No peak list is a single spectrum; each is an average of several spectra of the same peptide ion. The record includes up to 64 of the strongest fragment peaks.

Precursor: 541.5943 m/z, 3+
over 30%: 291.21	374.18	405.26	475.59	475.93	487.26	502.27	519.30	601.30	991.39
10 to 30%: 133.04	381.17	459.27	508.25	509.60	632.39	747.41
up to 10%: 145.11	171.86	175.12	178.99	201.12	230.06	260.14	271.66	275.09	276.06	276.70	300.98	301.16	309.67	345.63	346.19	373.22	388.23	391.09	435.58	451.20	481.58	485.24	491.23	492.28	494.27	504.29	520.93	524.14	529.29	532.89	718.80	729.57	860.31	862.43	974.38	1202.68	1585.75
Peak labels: 291.21 is y1, 405.26 is y2, 519.30 is y3, 632.39 is y4, 747.41 is y5, 862.43 is y6, 260.14 is b1, 374.18 is b2, 487.26 is b3, 601.30 is b4, 991.39 is b7, 388.23 is y2-NH3, 502.27 is y3-NH3, 346.19 is a2, 459.27 is a3, 276.06 is C[Carbamidomethyl]D internal, 391.09 is C[Carbamidomethyl]DD internal, 133.04 is imm(C(cam)), 145.11 is cleaved tag
Ranking:
1. [iTRAQ4plex]-DNINC[Carbamidomethyl]DDINNK[iTRAQ4plex] - secure, 99%
Formula: C59[13C]6H107N19[15N]2O25S | Theoretical neutral mass: 1621.7610 Da | Matched intensity: 65% | Cleavages seen: 10 of 10

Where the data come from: In terms of species, the sample is from Plasmodium falciparum. Fragmented by HCD.